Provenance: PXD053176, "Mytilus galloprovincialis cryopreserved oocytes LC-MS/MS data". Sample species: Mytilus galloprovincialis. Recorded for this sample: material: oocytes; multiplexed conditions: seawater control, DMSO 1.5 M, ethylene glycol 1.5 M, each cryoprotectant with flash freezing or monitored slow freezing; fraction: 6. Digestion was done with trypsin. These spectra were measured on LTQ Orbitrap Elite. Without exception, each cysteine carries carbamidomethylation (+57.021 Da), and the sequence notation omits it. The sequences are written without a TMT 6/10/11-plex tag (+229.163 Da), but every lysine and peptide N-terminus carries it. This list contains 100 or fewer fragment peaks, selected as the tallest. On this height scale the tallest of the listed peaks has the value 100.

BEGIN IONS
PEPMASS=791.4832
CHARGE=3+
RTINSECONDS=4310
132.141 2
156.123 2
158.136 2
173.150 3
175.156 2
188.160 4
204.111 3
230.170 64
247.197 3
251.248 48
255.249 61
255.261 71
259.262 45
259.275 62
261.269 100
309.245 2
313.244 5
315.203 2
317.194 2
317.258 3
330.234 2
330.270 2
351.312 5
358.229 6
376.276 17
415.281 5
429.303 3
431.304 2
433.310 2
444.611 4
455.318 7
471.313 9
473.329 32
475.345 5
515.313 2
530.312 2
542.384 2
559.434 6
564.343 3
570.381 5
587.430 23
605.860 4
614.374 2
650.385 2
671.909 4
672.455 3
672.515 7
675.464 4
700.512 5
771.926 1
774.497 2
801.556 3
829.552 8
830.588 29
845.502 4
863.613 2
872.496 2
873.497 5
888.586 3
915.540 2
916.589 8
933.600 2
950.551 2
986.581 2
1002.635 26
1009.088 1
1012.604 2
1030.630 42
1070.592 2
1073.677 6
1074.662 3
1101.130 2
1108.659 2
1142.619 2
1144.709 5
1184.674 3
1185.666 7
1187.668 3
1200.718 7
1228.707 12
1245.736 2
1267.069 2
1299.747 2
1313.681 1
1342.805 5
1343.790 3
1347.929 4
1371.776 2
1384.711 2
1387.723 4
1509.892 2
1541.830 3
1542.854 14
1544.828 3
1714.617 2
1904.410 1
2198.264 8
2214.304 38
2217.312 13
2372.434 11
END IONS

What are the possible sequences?
KIESNPTAAGDKPK
P(correct): 0.99

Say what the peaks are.
376.28 y(1)+; 473.33 y(2)+; 830.59 y(3)+; 1002.64 y(5)+; 1073.68 y(6)+; 1144.71 y(7)+; 1342.81 y(9)+; 671.91 y(9)++; 587.43 b(1)+; 700.51 b(2)+; 829.55 b(3)+; 415.28 b(3)++; 916.59 b(4)+; 1030.63 b(5)+; 564.34 b(6)++; 650.39 b(8)++; 1542.85 b(11)+; 771.93 b(11)++; 950.55 b(12)++; 455.32 y(2)-H2O+; 614.37 y(8)-H2O++; 605.86 b(7)-H2O++; 559.43 a(1)+; 672.52 a(2)+; 801.56 a(3)+; 888.59 a(4)+; 2372.43 parent+; 530.31 internal GDK; 230.17 tag ion

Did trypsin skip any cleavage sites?
Yes, 1; the enzyme did not cut after K1.